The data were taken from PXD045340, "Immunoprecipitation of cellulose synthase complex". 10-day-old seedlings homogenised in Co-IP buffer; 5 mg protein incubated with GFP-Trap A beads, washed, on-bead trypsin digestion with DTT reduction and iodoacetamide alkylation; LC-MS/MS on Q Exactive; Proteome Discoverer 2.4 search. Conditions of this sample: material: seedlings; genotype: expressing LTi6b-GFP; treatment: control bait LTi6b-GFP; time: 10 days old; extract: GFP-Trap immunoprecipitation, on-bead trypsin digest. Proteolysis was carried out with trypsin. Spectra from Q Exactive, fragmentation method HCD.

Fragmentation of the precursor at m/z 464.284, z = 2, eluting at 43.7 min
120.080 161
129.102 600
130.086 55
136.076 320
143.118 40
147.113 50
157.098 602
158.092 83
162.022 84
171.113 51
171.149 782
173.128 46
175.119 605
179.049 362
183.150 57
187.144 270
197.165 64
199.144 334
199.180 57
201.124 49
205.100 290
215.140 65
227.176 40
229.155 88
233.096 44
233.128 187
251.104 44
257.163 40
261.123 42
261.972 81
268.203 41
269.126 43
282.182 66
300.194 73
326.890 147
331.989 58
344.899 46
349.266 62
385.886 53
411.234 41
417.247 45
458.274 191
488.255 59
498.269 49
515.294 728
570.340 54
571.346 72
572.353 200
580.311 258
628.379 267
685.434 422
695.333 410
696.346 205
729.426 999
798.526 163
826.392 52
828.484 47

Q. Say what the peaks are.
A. 175.119 y1, 458.274 y4, 515.294 y5, 628.379 y6, 729.426 y7, 199.144 b2, 300.194 b3, 158.092 y1-NH3, 257.163 y2-NH3, 498.269 y5-NH3, 282.182 b3-H2O, 171.149 a2, 143.118 internal LG-CO, 171.113 internal LG, 173.128 internal VT-CO, 187.144 internal TL-CO, 201.124 internal VT, 215.140 internal TL

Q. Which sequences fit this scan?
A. VVTLGPSVR [99%]

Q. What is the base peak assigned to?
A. What appears at m/z 729.426 is y7, namely the last 7 residues (TLGPSVR), charge 1+.

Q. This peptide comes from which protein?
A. Small ribosomal subunit protein uS11z (RPS14A, Q9SIH0), residues 13 to 21 (other genes whose proteins hold it: 1).

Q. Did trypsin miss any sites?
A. Count: 0.

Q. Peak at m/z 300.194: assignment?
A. The ion observed at m/z 300.194 is b3. It represents the first 3 residues (VVT), charge 1+.